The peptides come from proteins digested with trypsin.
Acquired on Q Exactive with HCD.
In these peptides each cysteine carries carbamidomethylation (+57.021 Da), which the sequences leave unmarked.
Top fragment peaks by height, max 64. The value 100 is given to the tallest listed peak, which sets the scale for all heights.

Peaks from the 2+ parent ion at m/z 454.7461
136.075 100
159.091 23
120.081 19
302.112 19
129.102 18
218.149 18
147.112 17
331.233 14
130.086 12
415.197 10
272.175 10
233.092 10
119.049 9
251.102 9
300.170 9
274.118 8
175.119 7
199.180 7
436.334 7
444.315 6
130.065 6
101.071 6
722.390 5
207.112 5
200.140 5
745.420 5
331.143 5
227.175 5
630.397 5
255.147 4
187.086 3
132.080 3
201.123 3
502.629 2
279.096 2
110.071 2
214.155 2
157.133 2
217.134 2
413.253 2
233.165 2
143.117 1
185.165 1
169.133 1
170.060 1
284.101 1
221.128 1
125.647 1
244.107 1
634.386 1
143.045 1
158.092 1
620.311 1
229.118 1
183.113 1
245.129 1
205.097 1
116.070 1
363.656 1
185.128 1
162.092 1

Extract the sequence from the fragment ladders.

The neutral mass is 907.478 Da for the 2+ precursor at m/z 454.7461.

y series | from C-terminus | start H2O + H+ (19.018):
y1 147.112: +128.094 = K
y2 218.149: +71.037 = A
y3 331.233: +113.084 = L/I
y4 444.315: +113.082 = L/I
y5 630.397: +186.082 = W
y6 745.420: +115.023 = D
The whole peptide (MH+) lies 163.06 above the last y ion, matching Y

For the matched peptide, YDWLLAK, the calculated mass is 907.480 Da. The mass differences alone cannot distinguish L from I.

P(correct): 99%
Identified fragments: 136.075 = immonium Y, 159.091 = immonium W, 302.112 = internal-DW, 129.102 = y1-H2O, 218.149 = y2, 147.112 = y1, 331.233 = y3, 130.086 = y1-NH3, 415.197 = internal-DWL, 272.175 = internal-WL-CO, 251.102 = a2, 300.170 = internal-WL, 274.118 = internal-DW-CO, 199.180 = internal-LL-CO, 444.315 = y4, 200.140 = y2-H2O, 745.420 = y6, 227.175 = internal-LL, 630.397 = y5, 201.123 = y2-NH3, 279.096 = b2, 157.133 = internal-LA-CO, 413.253 = internal-WLL, 185.128 = internal-LA